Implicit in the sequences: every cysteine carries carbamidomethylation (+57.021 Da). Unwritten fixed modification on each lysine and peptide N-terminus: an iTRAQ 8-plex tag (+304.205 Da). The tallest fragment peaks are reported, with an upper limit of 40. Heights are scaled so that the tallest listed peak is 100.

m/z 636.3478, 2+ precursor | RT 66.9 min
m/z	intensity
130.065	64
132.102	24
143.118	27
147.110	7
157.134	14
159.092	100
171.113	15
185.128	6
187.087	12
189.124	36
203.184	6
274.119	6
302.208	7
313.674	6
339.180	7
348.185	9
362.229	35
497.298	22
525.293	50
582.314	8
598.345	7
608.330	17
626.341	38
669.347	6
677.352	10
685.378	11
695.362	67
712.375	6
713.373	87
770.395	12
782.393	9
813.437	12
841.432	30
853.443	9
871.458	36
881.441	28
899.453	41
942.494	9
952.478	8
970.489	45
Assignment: GYTSWAIGL, probability 0.99
Modified residues: only the fixed ones; Elemental formula: C53[13C]7H90N13[15N]O16; Monoisotopic mass: 1270.6864 Da; Precursor mass error: -4.2 ppm; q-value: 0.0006; Residues whose order the peaks leave open: none
Fragment matches: 132.102 is y1; 189.124 is y2; 302.208 is y3; 362.229 is b1; 525.293 is b2; 626.341 is b3; 713.373 is b4; 899.453 is b5; 970.489 is b6; 171.113 is y2-H2O; 608.330 is b3-H2O; 695.362 is b4-H2O; 881.441 is b5-H2O; 952.478 is b6-H2O; 497.298 is a2; 598.345 is a3; 685.378 is a4; 871.458 is a5; 942.494 is a6; 157.134 is AI-CO internal; 185.128 is AI internal; 274.119 is SW internal; 159.092 is W immonium

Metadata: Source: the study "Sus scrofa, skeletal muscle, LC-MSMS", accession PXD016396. The sample derives from Sus scrofa domesticus. Recorded for this sample: run type: fraction series; strain: Duroc x Landrace x Large White crossbred; material: longissimus dorsi skeletal muscle; multiplexed diets: control (1.31% lysine), lysine deficiency (0.83% lysine), lysine rescue, pooled reference; fraction: 8. Proteins were cut into peptides with trypsin. MS2 spectra: HCD, acquired on Orbitrap Fusion.